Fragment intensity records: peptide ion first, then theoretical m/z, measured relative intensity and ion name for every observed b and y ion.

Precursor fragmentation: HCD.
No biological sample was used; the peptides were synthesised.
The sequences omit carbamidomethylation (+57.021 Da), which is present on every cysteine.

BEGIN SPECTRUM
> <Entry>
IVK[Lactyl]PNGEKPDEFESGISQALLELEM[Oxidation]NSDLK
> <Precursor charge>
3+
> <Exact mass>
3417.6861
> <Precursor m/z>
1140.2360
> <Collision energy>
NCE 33
m/z 147.113 | rel 3547 | ann y(1)
m/z 213.160 | rel 2024 | ann b(2)
m/z 260.197 | rel 2201 | ann y(2)
m/z 413.276 | rel 8975 | ann b(3)
m/z 462.256 | rel 2307 | ann y(4)
m/z 576.299 | rel 1923 | ann y(5)
m/z 723.334 | rel 5049 | ann y(6)
m/z 850.412 | rel 1528 | ann b(15) 2+
m/z 852.377 | rel 3848 | ann y(7)
m/z 906.954 | rel 2070 | ann b(16) 2+
m/z 965.461 | rel 6338 | ann y(8)
m/z 1050.018 | rel 3672 | ann b(19) 2+
m/z 1094.503 | rel 8149 | ann y(9)
m/z 1207.588 | rel 10000 | ann y(10)
m/z 1320.672 | rel 5381 | ann y(11)
m/z 1391.709 | rel 3884 | ann y(12)
m/z 1503.716 | rel 2109 | ann y(27) 2+
m/z 1519.767 | rel 1877 | ann y(13)
m/z 1555.764 | rel 2433 | ann b(13)
m/z 1606.799 | rel 1473 | ann y(14)
END SPECTRUM

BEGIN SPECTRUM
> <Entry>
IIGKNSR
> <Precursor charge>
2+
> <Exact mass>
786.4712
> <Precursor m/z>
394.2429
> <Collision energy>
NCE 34
m/z 175.119 | rel 2264 | ann y(1)
m/z 227.175 | rel 1776 | ann b(2)
m/z 262.151 | rel 1255 | ann y(2)
m/z 281.159 | rel 59 | ann y(5) 2+
m/z 284.197 | rel 74 | ann b(3)
m/z 561.310 | rel 10000 | ann y(5)
m/z 674.394 | rel 4304 | ann y(6)
END SPECTRUM

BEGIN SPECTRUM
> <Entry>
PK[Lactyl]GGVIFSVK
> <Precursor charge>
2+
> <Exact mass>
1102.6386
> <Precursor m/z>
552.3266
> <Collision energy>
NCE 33
m/z 147.113 | rel 10000 | ann y(1)
m/z 246.181 | rel 2544 | ann y(2)
m/z 298.176 | rel 5615 | ann b(2)
m/z 333.213 | rel 3469 | ann y(3)
m/z 355.198 | rel 1593 | ann b(3)
m/z 412.219 | rel 1362 | ann b(4)
m/z 480.282 | rel 2720 | ann y(4)
m/z 503.800 | rel 828 | ann y(9) 2+
m/z 511.287 | rel 6528 | ann b(5)
m/z 593.366 | rel 1227 | ann y(5)
m/z 624.372 | rel 6650 | ann b(6)
m/z 749.456 | rel 927 | ann y(7)
m/z 771.440 | rel 999 | ann b(7)
m/z 806.477 | rel 9292 | ann y(8)
m/z 858.472 | rel 1409 | ann b(8)
m/z 1006.593 | rel 5864 | ann y(9)
END SPECTRUM

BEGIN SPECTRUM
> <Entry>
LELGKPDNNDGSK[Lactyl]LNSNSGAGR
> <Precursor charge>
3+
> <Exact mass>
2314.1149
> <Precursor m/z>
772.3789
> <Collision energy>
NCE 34
m/z 175.119 | rel 2273 | ann y(1)
m/z 232.140 | rel 991 | ann y(2)
m/z 243.134 | rel 3733 | ann b(2)
m/z 303.178 | rel 354 | ann y(3)
m/z 356.218 | rel 464 | ann b(3)
m/z 360.199 | rel 1355 | ann y(4)
m/z 447.231 | rel 1824 | ann y(5)
m/z 541.334 | rel 359 | ann b(5)
m/z 561.274 | rel 1748 | ann y(6)
m/z 648.306 | rel 4509 | ann y(7)
m/z 762.349 | rel 10000 | ann y(8)
m/z 875.433 | rel 6025 | ann y(9)
m/z 887.901 | rel 457 | ann y(17) 2+
m/z 981.500 | rel 742 | ann b(9)
m/z 1075.549 | rel 1559 | ann y(10)
m/z 1219.603 | rel 1062 | ann y(12)
m/z 1240.580 | rel 1554 | ann b(12)
m/z 1774.795 | rel 518 | ann y(17)
END SPECTRUM

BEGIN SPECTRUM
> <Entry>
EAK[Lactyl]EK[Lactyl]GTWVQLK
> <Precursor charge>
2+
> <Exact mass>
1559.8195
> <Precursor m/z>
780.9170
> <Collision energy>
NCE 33
m/z 147.113 | rel 3389 | ann y(1)
m/z 201.087 | rel 479 | ann b(2)
m/z 260.197 | rel 2854 | ann y(2)
m/z 388.255 | rel 4275 | ann y(3)
m/z 401.203 | rel 5312 | ann b(3)
m/z 487.324 | rel 3093 | ann y(4)
m/z 516.298 | rel 246 | ann y(8) 2+
m/z 530.246 | rel 222 | ann b(4)
m/z 673.403 | rel 2803 | ann y(5)
m/z 680.877 | rel 878 | ann y(10) 2+
m/z 730.362 | rel 283 | ann b(5)
m/z 774.451 | rel 1498 | ann y(6)
m/z 831.472 | rel 10000 | ann y(7)
m/z 1031.588 | rel 6094 | ann y(8)
m/z 1160.631 | rel 5015 | ann y(9)
m/z 1360.747 | rel 1862 | ann y(10)
END SPECTRUM

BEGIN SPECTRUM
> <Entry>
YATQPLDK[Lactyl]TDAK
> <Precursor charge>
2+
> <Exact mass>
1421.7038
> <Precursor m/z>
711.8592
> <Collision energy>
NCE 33
m/z 147.113 | rel 1610 | ann y(1)
m/z 218.150 | rel 986 | ann y(2)
m/z 235.108 | rel 3582 | ann b(2)
m/z 333.177 | rel 400 | ann y(3)
m/z 336.155 | rel 879 | ann b(3)
m/z 434.225 | rel 792 | ann y(4)
m/z 464.214 | rel 300 | ann b(4)
m/z 480.256 | rel 1658 | ann y(8) 2+
m/z 634.341 | rel 1122 | ann y(5)
m/z 749.368 | rel 1144 | ann y(6)
m/z 862.452 | rel 1394 | ann y(7)
m/z 959.504 | rel 10000 | ann y(8)
m/z 1188.611 | rel 897 | ann y(10)
m/z 1259.648 | rel 310 | ann y(11)
END SPECTRUM

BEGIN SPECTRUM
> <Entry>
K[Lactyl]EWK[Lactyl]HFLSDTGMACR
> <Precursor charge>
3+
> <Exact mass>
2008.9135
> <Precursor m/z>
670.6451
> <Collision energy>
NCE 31
m/z 175.119 | rel 8701 | ann y(1)
m/z 203.597 | rel 1326 | ann y(3) 2+
m/z 297.628 | rel 776 | ann y(5) 2+
m/z 330.166 | rel 7598 | ann b(2)
m/z 406.187 | rel 1135 | ann y(3)
m/z 427.214 | rel 7031 | ann b(5) 2+
m/z 500.748 | rel 6191 | ann b(6) 2+
m/z 516.245 | rel 1785 | ann b(3)
m/z 594.249 | rel 3242 | ann y(5)
m/z 647.787 | rel 220 | ann y(11) 2+
m/z 716.361 | rel 2219 | ann b(4)
m/z 737.354 | rel 403 | ann b(11) 2+
m/z 840.885 | rel 10000 | ann y(13) 2+
m/z 853.420 | rel 5488 | ann b(5)
m/z 1000.489 | rel 2023 | ann b(6)
m/z 1157.508 | rel 322 | ann y(10)
END SPECTRUM

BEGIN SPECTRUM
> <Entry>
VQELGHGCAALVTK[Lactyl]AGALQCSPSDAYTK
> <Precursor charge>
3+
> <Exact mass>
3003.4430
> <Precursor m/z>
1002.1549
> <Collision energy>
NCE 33
m/z 147.113 | rel 2754 | ann y(1)
m/z 228.134 | rel 3235 | ann b(2)
m/z 248.160 | rel 4834 | ann y(2)
m/z 357.177 | rel 2437 | ann b(3)
m/z 411.224 | rel 4265 | ann y(3)
m/z 482.261 | rel 4370 | ann y(4)
m/z 664.341 | rel 4402 | ann b(6)
m/z 781.373 | rel 10000 | ann y(7)
m/z 868.405 | rel 6455 | ann y(8)
END SPECTRUM

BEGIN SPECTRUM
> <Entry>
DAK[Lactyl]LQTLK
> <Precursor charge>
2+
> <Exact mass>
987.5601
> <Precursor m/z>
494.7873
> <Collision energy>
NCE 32
m/z 147.113 | rel 6328 | ann y(1)
m/z 187.071 | rel 3044 | ann b(2)
m/z 260.197 | rel 1998 | ann y(2)
m/z 361.245 | rel 3911 | ann y(3)
m/z 365.193 | rel 91 | ann b(6) 2+
m/z 387.187 | rel 7876 | ann b(3)
m/z 401.755 | rel 2333 | ann y(6) 2+
m/z 421.735 | rel 91 | ann b(7) 2+
m/z 437.274 | rel 445 | ann y(7) 2+
m/z 489.303 | rel 3623 | ann y(4)
m/z 500.271 | rel 625 | ann b(4)
m/z 602.387 | rel 10000 | ann y(5)
m/z 802.503 | rel 6245 | ann y(6)
m/z 842.462 | rel 208 | ann b(7)
m/z 873.540 | rel 255 | ann y(7)
END SPECTRUM